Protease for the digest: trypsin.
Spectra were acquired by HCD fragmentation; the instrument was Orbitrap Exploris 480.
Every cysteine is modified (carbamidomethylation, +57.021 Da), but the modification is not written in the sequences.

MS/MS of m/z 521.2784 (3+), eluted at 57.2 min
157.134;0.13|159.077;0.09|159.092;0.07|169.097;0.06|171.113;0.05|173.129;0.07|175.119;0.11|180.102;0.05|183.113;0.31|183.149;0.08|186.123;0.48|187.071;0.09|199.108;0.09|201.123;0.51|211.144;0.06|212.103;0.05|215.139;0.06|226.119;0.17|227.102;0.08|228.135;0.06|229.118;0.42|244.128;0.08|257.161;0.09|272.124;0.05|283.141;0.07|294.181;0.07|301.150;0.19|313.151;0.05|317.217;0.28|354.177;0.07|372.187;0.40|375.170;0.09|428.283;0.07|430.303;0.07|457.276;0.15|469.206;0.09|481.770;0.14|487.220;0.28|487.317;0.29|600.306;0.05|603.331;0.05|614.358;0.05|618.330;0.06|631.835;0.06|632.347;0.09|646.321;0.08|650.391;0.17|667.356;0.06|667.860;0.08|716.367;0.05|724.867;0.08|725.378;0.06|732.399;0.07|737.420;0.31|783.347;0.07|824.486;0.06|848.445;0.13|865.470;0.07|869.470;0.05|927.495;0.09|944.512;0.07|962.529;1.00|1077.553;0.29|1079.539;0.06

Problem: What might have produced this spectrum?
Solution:
1) LDAGKDPQSYGIGLK [99%]

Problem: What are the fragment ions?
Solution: 962.529 y9; 201.123 a2; 186.123 int GK; 229.118 b2; 372.187 int DAGK; 737.420 y7; 1077.553 y10; 487.317 y5; 317.217 y3; 301.150 int GKD; 226.119 int PQ; 650.391 y6; 481.770 y9++; 848.445 y8-NH3; 159.077 int DA-CO; 187.071 int DA; 257.161 int AGK; 724.867 y14++; 646.321 int PQSYGI; 244.128 int KD; 667.860 y13++ isotope; 944.512 y9-H2O; 865.470 y8; 430.303 y4; 667.356 y13++; 228.135 int GIG; 631.835 y12++; 600.306 b6; 171.113 int GI; 313.151 int PQS; 603.331 y11++; 716.367 y14-NH3++

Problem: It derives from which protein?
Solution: Electron transfer flavoprotein-ubiquinone oxidoreductase (etfD, Q1LP94), residues 212 to 226.

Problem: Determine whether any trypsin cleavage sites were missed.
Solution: Uncut after K5; total 1.

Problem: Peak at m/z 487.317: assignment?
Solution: m/z 487.317 is y5: the last 5 residues (GIGLK), charge 1+.

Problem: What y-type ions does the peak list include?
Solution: y3, y4, y5, y6, y7, y8, y9, y10, y11, y12, y13 and y14.